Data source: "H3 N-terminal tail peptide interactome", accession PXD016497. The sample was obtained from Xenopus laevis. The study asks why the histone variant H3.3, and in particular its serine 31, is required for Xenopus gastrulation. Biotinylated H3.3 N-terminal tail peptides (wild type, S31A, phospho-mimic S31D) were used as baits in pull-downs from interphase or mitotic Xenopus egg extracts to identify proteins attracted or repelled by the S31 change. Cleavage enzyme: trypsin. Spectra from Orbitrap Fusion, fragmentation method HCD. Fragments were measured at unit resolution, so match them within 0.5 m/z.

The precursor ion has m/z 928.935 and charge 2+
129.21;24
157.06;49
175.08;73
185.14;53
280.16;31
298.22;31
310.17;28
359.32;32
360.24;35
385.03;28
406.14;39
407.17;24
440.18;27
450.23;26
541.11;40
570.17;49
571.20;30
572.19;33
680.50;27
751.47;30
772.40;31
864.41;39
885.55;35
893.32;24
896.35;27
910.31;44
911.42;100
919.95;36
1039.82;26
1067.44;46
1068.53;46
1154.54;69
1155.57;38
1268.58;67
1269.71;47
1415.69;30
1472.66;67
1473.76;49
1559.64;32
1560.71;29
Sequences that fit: {"SPLSGFNSSSAAEATSSTR": "99%"}
Molecular formula: C75H121N23O32 | Monoisotopic mass: 1855.8548 Da | Share of listed intensity explained: 58% | Cleavages seen: 12 of 18 | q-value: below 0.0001 | Precursor neutral mass: 1855.855 Da | Residues the ladder does not order: E13-T15, S16-T18
Ions assigned:
| m/z | ion |
|---|---|
| 175.08 | y1 |
| 450.23 | y4 |
| 751.47 | y7 |
| 893.32 | y9 |
| 1067.44 | y11 |
| 1154.54 | y12 |
| 1268.58 | y13 |
| 1415.69 | y14 |
| 1472.66 | y15 |
| 1559.64 | y16 |
| 885.55 | y18 2+ |
| 185.14 | b2 |
| 298.22 | b3 |
| 385.03 | b4 |
| 280.16 | b3-H2O |
| 772.40 | b8-H2O |
| 157.06 | a2 |
| 919.95 | p-H2O 2+ |
| 1155.57 | y12 isotope |
| 1269.71 | y13 isotope |
| 1473.76 | y15 isotope |
| 1560.71 | y16 isotope |